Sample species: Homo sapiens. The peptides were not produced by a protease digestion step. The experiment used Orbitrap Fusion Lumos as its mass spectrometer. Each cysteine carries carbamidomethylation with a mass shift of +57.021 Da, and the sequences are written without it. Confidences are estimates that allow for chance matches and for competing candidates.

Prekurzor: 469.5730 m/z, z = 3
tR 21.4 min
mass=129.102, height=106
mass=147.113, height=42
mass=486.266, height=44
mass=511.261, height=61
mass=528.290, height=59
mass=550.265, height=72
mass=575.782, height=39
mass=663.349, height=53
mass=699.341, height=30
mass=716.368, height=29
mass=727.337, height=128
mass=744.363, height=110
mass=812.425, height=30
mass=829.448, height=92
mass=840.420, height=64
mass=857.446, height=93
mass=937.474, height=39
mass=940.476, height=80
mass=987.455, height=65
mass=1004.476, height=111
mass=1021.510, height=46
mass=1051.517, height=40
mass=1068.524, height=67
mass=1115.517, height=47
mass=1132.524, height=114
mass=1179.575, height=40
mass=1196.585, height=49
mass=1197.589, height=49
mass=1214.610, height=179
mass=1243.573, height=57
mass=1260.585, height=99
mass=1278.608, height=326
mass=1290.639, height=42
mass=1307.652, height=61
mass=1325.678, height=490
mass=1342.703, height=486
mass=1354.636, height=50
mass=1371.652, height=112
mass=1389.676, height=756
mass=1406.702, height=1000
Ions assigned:
147.113 y1
550.265 y4
663.349 y5
575.782 y9^2+
1278.608 y10
528.290 b4
744.363 b6
857.446 b7
1004.476 b8
129.102 y1-H2O
486.266 y4-CH4SO
1214.610 y10-CH4SO
511.261 b4-NH3
727.337 b6-NH3
840.420 b7-NH3
987.455 b8-NH3
1115.517 b9-NH3
1243.573 b10-NH3
716.368 a6
829.448 a7
1406.702 precursor
Top candidate: KQRDSEIM(ox)QQK
Estimated probability: 99%
Modified residues: oxidation on M8
Formula: C56H99N19O21S
Matched intensity: 51%
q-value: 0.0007
Residues the ladder does not order: R3-D4, S5-E6